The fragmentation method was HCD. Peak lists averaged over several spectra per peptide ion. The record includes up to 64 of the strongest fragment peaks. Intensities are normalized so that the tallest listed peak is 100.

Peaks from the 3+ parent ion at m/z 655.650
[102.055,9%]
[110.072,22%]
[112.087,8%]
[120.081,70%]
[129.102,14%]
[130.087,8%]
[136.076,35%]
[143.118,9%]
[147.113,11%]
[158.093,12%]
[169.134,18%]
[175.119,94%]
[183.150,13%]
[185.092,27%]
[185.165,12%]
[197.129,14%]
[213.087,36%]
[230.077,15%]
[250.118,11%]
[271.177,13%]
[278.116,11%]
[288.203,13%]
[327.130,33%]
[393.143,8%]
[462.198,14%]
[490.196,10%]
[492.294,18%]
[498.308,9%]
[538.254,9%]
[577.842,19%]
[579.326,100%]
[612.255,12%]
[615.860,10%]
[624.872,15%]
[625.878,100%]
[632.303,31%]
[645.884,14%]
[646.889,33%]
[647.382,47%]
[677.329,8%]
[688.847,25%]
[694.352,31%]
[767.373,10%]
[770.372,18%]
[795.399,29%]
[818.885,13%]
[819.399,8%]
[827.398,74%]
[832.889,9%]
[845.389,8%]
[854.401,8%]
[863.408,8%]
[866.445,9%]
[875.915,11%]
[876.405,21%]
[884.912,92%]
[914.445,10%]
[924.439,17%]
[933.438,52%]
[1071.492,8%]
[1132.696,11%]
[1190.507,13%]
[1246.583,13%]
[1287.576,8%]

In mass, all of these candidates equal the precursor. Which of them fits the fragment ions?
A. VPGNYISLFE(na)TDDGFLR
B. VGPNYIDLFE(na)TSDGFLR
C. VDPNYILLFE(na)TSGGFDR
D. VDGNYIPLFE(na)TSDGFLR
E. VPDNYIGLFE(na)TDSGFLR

E. Ion matches (b and y): 6 for A, 6 for B, 7 for C, 7 for D and 13 for E.

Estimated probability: 99%
What each peak is: Imm-R-NH3 = 112.087, Imm-F = 120.081, Imm-Y = 136.076, y_1-NH3 = 158.093, a_2 = 169.134, y_1 = 175.119, int(PD-CO) = 185.092, b_2 = 197.129, int(PD) = 213.087, int(DN) = 230.077, int(NY-CO) = 250.118, y_2-NH3 = 271.177, int(NY) = 278.116, y_2 = 288.203, int(PDN) = 327.130, int(DNY) = 393.143, int(PDNY) = 490.196, y_4 = 492.294, y_5 = 579.326, y_11(2+) = 632.303, y_6-NH3 = 677.329, y_12(2+) = 688.847, y_6 = 694.352, y_13(2+) = 770.372, y_7 = 795.399, y_14-NH3(2+) = 818.885, y_14-NH3(2+) M+1 = 819.399, y_14(2+) = 827.398, y_15-H2O(2+) = 875.915, y_15-NH3(2+) = 876.405, y_15(2+) = 884.912, y_16-H2O(2+) = 924.439, y_16(2+) = 933.438, y_11-NH3 = 1246.583